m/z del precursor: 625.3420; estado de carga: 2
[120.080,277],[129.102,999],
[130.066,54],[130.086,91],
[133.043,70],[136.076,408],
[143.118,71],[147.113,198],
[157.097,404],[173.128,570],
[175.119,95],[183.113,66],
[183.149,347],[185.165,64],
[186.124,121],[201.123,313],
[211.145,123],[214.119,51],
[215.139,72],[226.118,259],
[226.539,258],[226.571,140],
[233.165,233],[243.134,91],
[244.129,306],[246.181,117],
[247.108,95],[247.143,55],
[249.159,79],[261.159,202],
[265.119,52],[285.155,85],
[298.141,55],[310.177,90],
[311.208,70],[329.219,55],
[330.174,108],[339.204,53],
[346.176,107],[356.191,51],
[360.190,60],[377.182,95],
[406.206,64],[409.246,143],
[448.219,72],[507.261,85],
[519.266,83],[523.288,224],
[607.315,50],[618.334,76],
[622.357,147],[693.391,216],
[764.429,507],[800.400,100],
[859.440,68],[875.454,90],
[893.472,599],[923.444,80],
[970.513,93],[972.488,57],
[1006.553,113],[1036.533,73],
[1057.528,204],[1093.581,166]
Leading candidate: GVSLEAAVNYVK - 99%
Theoretical neutral mass: 1248.6714 Da
Error: -1.6 ppm
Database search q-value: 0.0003
Protein: Transcriptional regulator/sugar kinase (Ferpe_0501, H9UAU6)
Protein positions: 351-362
Organism: Fervidobacterium pennivorans
Measured neutral mass: 1248.669 Da
Order not shown by the fragments: G1-V2
Peak labels: 129.102 a2; 130.086 y1-17; 136.076 immonium Y; 147.113 y1; 157.097 b2; 173.128 int(SL-28); 183.113 int(SL-18); 186.124 int(VN-28); 201.123 int(SL); 214.119 int(VN); 215.139 int(LE-28); 226.118 b3-18; 243.134 int(LE); 244.129 b3; 246.181 y2; 285.155 int(AVN); 339.204 b4-18; 356.191 int(AAVN); 377.182 int(VNY); 409.246 y3; 448.219 int(AVNY); 523.288 y4; 622.357 y5; 693.391 y6; 764.429 y7; 875.454 y8-18; 893.472 y8; 1006.553 y9; 1093.581 y10

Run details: Taxon: Fervidobacterium pennivorans DSM 9078. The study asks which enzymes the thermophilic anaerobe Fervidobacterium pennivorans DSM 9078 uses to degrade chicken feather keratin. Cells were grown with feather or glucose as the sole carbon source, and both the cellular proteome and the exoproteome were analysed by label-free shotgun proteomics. Sample conditions: strain: DSM 9078; genome: CP003260. Digestion protease: trypsin. Measurements were performed with Orbitrap Exploris 480 as the instrument.